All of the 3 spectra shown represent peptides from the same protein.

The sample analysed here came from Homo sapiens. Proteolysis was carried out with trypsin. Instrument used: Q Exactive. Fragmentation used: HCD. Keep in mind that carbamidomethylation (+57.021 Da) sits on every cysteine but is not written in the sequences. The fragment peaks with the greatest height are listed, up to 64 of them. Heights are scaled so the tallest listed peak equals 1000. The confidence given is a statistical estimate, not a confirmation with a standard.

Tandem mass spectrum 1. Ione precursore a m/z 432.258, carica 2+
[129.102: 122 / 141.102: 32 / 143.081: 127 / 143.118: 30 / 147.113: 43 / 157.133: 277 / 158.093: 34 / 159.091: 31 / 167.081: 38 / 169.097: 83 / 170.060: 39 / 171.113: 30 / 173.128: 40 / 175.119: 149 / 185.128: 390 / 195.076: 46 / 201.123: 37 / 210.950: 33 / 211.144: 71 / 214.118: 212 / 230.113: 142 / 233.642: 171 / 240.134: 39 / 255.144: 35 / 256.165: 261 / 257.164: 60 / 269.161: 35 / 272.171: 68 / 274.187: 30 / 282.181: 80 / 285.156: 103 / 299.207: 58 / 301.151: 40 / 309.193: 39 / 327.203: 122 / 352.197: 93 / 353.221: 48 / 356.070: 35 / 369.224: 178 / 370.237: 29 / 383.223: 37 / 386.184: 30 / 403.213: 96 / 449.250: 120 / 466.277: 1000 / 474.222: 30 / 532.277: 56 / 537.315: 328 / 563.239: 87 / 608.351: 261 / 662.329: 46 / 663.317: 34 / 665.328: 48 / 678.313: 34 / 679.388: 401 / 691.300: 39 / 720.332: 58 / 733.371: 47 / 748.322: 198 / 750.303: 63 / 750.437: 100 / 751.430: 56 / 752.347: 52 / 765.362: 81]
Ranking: {"LAAAAPPPR": "99%"}
Peak identities: AP-CO internal 141.10, AA internal 143.08, a2 157.13, y1-NH3 158.09, AP internal 169.10, y1 175.12, b2 185.13, AAA internal 214.12, y4(2+) 233.64, AAP internal 240.13, y2-NH3 255.14, b3 256.17, y5(2+) 269.16, y2 272.17, AAAA internal 285.16, a4 299.21, b4-H2O 309.19, b4 327.20, y3-NH3 352.20, y3 369.22, y4-NH3 449.25, y4 466.28, y5 537.32, y6 608.35, y7 679.39

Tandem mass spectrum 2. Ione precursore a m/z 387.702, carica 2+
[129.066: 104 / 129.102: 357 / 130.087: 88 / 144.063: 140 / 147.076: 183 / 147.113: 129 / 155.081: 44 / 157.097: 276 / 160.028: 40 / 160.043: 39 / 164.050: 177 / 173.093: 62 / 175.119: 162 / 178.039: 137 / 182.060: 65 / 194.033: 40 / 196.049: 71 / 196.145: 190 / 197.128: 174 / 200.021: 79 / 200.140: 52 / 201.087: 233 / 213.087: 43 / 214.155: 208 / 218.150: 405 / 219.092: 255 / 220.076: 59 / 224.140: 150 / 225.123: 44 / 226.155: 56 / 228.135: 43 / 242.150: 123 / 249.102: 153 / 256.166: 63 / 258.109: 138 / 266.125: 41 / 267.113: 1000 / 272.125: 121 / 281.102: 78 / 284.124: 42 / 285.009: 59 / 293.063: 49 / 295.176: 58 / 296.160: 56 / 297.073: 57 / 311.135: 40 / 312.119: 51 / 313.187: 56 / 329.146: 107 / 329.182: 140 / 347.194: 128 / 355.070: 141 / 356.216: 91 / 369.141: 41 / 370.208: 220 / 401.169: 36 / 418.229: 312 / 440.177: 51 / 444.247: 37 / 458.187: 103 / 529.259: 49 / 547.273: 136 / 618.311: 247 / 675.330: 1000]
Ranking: {"VGAEAEAK": "99%"}
Peak identities: a2 129.10, y1-NH3 130.09, y1 147.11, b2 157.10, a3 200.14, y2 218.15, b3 228.14, GAE internal 258.11, AEA internal 272.13, GAEA internal 329.15, y3-H2O 329.18, y3 347.19, AEAE internal 401.17, y4 418.23, y5-H2O 529.26, y5 547.27, y6 618.31, y7 675.33

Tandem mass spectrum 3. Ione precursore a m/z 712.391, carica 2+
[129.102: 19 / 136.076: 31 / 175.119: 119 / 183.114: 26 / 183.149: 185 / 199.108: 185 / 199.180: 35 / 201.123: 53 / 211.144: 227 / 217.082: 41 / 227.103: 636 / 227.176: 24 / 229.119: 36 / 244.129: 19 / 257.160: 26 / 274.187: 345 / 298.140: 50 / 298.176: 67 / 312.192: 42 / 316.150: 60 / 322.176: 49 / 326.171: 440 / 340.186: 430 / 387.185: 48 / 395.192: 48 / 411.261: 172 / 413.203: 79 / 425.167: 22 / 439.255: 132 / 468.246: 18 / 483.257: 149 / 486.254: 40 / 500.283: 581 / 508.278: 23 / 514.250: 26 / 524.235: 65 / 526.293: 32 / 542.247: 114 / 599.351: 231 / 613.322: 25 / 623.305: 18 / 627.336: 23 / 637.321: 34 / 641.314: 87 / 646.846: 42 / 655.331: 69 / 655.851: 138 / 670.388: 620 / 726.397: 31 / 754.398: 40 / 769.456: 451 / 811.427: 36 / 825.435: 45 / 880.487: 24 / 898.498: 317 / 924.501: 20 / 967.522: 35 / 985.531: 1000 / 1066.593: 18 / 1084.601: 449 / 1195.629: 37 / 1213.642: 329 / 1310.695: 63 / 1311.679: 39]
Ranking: {"LPEVSEVAVPEVR": "99%"}
Peak identities: y1 175.12, a2 183.15, PE-CO internal 199.11, EV-CO internal 201.12, b2 211.14, SE internal 217.08, PE internal 227.10, EV internal 229.12, y2-NH3 257.16, y2 274.19, EVS-H2O internal 298.14, a3 312.19, EVS internal 316.15, b3-H2O 322.18, PEV internal 326.17, b3 340.19, SEVA internal 387.19, a4 411.26, PEVS internal 413.20, b4 439.26, y4-NH3 483.26, y4 500.28, b5-H2O 508.28, PEVSE internal 542.25, y5 599.35, a6 627.34, b6-H2O 637.32, PEVSEV internal 641.31, y12-H2O(2+) 646.85, b6 655.33, y12(2+) 655.85, y6 670.39, b7 754.40, y7 769.46, b8 825.44, y8-H2O 880.49, y8 898.50, b9 924.50, y9-H2O 967.52, y9 985.53, y10-H2O 1066.59, y10 1084.60, y11-H2O 1195.63, y11 1213.64, y12 1310.70

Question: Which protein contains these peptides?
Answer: Periaxin (PRX, Q9BXM0).

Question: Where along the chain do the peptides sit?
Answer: LAAAAPPPR (207-215), LPEVSEVAVPEVR (556-568), VGAEAEAK (971-978).

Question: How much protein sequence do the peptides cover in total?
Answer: The peptides include 30 of the 1461 residues of the protein (2%).